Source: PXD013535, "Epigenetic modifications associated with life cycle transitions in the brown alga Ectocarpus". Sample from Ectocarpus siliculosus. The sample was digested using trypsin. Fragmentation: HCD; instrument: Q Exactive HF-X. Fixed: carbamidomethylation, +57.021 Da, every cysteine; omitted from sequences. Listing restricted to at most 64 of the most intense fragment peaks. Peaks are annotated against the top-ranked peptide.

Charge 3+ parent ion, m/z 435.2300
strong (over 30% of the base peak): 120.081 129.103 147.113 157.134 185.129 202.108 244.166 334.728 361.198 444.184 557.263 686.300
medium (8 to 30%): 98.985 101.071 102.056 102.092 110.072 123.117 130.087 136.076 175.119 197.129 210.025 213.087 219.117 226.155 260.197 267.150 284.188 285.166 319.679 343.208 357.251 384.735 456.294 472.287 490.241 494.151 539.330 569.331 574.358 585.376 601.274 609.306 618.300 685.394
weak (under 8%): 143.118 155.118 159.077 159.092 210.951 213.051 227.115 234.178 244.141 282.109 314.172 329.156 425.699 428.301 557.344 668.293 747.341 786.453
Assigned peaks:
y_1+ 175.119
y_2+ 361.198
y_3+ 490.241
y_4+ 618.300
y_5+ 747.341
b_2+ 244.141
b_3+ 343.208
b_4+ 456.294
b_5+ 557.344
y_4-NH3+ 601.274
b_2-NH3+ 227.115
b_5-H2O+ 539.330
a_4+ 428.301
Imm-Q 101.071
Imm-E 102.056
Imm-W 159.092
Likeliest peptide: SRVLTEQEWR [0.99]
PTMs: none; Elemental formula: C56H90N18O18; Calculated mass: 1302.6680 Da; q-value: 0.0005; Source protein: Cyclin-dependent kinases regulatory subunit (Esi_0085_0076, D7G7T5); Position in protein: 34-43; Taxon: Ectocarpus siliculosus; Neutral mass: 1302.668 Da